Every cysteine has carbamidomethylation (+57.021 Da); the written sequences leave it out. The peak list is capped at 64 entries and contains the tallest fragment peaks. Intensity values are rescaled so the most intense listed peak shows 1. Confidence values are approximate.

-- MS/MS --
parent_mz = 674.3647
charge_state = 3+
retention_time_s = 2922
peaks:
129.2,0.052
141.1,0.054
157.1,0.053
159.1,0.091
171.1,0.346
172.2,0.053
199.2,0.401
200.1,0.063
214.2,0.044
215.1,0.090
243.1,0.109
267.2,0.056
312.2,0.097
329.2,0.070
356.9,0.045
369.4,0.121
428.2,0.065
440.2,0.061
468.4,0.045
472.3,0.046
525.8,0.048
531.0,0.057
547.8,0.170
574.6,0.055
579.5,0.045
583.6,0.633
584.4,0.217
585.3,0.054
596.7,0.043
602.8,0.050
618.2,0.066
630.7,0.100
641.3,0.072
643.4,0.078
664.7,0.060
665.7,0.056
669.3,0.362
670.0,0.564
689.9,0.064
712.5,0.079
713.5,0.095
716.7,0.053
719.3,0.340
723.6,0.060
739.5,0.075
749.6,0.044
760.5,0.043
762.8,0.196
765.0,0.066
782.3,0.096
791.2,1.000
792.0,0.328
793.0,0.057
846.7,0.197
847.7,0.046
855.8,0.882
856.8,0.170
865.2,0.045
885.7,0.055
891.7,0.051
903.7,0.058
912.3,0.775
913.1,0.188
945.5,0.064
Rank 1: VVIEGSVGDAPVADVQRPGR
Probability correct: 99%
PTMs: none; Theoretical neutral mass: 2020.0702 Da; Precursor error: +1.0 ppm; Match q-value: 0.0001; Precursor neutral mass: 2020.072 Da
Explained peaks: 171.1 a2 | 199.2 b2 | 215.1 y2-NH3 | 243.1 y4++ | 312.2 b3 or y3-NH3 | 329.2 y3 | 547.8 y10++ | 583.6 y11++ | 669.3 y13++ | 712.5 y6 | 713.5 a8 | 719.3 y14++ | 762.8 y15++ | 782.3 y16-H2O++ or y16-NH3++ | 791.2 y16++ | 846.7 y17-H2O++ or b17++ | 855.8 y17++ | 912.3 y18++

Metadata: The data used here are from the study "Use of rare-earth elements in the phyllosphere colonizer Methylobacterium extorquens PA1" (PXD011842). Sample: Methylorubrum extorquens PA1. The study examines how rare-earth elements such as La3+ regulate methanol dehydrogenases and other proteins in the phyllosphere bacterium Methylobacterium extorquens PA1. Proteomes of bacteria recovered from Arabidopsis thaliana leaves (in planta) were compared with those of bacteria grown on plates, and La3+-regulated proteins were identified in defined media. Experimental condition: strain: PA1; material: bacterial cells; setting: in planta (Arabidopsis thaliana phyllosphere). For digestion, trypsin was used. MS instrument: Orbitrap Fusion | fragmentation: HCD. Low-resolution MS/MS; allow 0.5 m/z on fragment masses.